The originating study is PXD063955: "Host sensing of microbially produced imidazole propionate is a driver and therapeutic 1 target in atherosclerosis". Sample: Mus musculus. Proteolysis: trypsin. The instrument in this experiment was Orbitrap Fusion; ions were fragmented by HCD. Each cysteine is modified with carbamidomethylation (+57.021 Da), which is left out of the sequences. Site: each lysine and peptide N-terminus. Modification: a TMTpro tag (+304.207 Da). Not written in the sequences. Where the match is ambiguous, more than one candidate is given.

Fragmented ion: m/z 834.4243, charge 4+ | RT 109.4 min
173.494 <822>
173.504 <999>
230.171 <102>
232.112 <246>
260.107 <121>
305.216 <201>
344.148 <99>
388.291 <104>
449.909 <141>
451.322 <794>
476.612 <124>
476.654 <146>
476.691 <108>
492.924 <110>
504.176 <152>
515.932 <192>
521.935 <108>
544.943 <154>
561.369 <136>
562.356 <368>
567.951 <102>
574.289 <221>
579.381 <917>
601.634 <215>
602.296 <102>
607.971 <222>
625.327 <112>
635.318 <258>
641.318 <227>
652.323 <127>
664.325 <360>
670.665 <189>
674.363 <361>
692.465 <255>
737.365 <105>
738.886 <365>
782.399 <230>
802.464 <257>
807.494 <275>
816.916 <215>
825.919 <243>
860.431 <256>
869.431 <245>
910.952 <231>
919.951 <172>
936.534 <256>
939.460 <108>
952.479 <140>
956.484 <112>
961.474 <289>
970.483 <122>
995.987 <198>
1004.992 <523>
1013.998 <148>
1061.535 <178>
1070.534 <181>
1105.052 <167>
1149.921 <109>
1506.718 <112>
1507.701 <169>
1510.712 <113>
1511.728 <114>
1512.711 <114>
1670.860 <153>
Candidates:
* HKDNEDESSSTTSLCVEDIQK (prob. 0.90)
Chemical formula: C120[13C]21H231N31[15N]6O52S
Theoretical neutral mass: 3333.6816 Da
Precursor mass error: -4.1 ppm
Bond coverage: 14 of 20
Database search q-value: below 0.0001
Taxon: Mus musculus
Observed mass: 3333.668 Da
Order not shown by the fragments: H1-D6, C15-V16
Annotation: 232.11 -> int. CV-CO, 260.11 -> int. CV, 305.22 -> intact tag, 344.15 -> int. VED, 449.91 -> b6^3, 451.32 -> y1, 492.92 -> b7^3, 504.18 -> int. CVED, 521.94 -> b8^3, 561.37 -> y2-H2O, 562.36 -> y2-NH3, 579.38 -> y2, 674.36 -> b6^2, 692.47 -> y3, 738.89 -> b7^2, 782.40 -> b8^2, 807.49 -> y4, 816.92 -> b9-H2O^2, 825.92 -> b9^2, 860.43 -> b10-H2O^2, 869.43 -> b10^2, 910.95 -> b11-H2O^2, 919.95 -> b11^2, 936.53 -> y5, 961.47 -> b12-H2O^2, 970.48 -> b12^2, 1004.99 -> b13-H2O^2, 1014.00 -> b13^2, 1061.54 -> b14-H2O^2, 1070.53 -> b14^2